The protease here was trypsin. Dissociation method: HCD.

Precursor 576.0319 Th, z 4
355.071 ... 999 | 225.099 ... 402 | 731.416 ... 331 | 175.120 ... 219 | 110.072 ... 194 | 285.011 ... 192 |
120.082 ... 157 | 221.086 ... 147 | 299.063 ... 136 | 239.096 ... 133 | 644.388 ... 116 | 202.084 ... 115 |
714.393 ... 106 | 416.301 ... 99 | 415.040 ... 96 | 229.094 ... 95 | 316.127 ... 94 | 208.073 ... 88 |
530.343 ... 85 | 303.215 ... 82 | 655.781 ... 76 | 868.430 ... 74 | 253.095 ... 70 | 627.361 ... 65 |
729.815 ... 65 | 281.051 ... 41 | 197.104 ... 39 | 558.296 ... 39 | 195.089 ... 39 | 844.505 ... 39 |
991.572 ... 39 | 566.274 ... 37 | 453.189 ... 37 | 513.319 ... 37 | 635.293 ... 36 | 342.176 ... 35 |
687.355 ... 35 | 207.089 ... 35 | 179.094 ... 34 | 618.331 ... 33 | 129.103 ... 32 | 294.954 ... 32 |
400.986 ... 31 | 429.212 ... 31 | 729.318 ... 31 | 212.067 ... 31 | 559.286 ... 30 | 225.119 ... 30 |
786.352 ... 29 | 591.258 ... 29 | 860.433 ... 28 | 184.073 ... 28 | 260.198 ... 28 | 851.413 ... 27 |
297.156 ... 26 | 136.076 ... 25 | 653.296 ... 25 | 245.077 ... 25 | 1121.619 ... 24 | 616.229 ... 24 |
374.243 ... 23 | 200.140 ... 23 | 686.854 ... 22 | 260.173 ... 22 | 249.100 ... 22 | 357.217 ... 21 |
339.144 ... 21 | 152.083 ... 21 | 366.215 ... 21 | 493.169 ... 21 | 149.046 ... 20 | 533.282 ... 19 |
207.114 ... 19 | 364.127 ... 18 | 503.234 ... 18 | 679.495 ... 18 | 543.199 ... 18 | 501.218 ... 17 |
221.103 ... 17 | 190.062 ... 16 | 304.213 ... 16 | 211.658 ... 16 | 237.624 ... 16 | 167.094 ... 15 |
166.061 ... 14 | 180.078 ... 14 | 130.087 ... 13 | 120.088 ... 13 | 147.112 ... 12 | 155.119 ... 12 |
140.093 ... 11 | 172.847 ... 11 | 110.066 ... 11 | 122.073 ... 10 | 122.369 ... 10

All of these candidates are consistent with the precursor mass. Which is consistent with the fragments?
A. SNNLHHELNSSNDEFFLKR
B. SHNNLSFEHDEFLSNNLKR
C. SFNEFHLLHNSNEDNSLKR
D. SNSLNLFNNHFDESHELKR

The peptide is SHNNLSFEHDEFLSNNLKR (B).

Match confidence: very strong
Peak identities: 175.120: y1 +R | 303.215: y2 +K | 416.301: y3 +L | 530.343: y4 +N | 644.388: y5 +N | 731.416: y6 +S | 366.215: y6^2 | 844.505: y7 +L | 991.572: y8 +F | 618.331: y10^2 +DE | 686.854: y11^2 +H | 868.430: y14^2 +SFE | 225.099: b2 +SH | 339.144: b3 +N | 453.189: b4 +N | 566.274: b5 +L | 653.296: b6 +S | 591.258: b10^2 | 655.781: b11^2 +E | 729.318: b12^2 +F | 200.140: y3-NH3^2 | 513.319: y4-NH3 | 627.361: y5-NH3 | 714.393: y6-NH3 | 207.089: b2-H2O | 635.293: b6-H2O | 197.104: a2 | 184.073: int SN-H2O | 202.084: int SN | 229.094: int NN | 245.077: int DE | 253.095: int HD | 316.127: int SNN | 429.212: int NNLS | 110.072: Imm-H | 120.082: Imm-F | 687.355: y11^2 iso1